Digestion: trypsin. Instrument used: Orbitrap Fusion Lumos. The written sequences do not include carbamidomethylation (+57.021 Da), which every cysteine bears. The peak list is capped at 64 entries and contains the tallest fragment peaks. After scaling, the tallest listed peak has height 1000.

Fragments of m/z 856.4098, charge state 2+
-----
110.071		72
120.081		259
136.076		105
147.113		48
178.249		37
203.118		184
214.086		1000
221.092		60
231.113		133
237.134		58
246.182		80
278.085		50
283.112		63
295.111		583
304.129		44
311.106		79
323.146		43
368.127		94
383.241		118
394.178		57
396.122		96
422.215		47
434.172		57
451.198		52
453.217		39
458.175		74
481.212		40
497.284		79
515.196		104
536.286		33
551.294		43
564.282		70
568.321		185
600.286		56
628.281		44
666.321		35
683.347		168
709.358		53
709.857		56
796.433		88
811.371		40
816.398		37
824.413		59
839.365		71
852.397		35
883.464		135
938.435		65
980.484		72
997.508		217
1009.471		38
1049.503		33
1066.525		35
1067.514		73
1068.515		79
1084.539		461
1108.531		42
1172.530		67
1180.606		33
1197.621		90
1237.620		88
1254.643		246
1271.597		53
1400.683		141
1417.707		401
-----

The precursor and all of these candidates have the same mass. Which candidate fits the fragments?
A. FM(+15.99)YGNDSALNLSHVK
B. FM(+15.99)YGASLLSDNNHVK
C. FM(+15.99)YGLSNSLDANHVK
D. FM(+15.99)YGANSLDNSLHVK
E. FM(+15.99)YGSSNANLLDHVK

C: FM(+15.99)YGLSNSLDANHVK. Matched b and y fragment ions: 10 for A, 11 for B, 18 for C, 10 for D and 10 for E.

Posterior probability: 99%
Fragment ions: 295.11 is b2, 1084.54 is y10, 1417.71 is y13, 120.08 is imm. F, 1254.64 is y12, 997.51 is y9, 568.32 is y5, 683.35 is y6, 1400.68 is y13-NH3, 883.46 is y8, 231.11 is b2-CH4SO, 383.24 is y3, 136.08 is imm. Y, 515.20 is b4, 368.13 is int(M(+15.99)YG), 1197.62 is y11, 1237.62 is y12-NH3, 796.43 is y7, 246.18 is y2, 311.11 is int(M(+15.99)Y), 497.28 is y4, 1068.52 is y10-NH3 isotope, 458.18 is b3, 1067.51 is y10-NH3, 110.07 is imm. H, 980.48 is y9-NH3, 564.28 is b5-CH4SO, 283.11 is int(M(+15.99)Y-CO), 221.09 is int(YG), 824.41 is prec-CH4SO 2+, 237.13 is int(HV), 394.18 is b3-CH4SO, 709.86 is y13 2+ isotope, 600.29 is a5, 709.36 is y13 2+, 451.20 is b4-CH4SO, 147.11 is y1, 422.22 is int(ANHV), 628.28 is b5, 551.29 is y5-NH3, 323.15 is int(ANH), 481.21 is int(M(+15.99)YGL), 666.32 is y6-NH3, 1066.53 is y10-H2O, 1180.61 is y11-NH3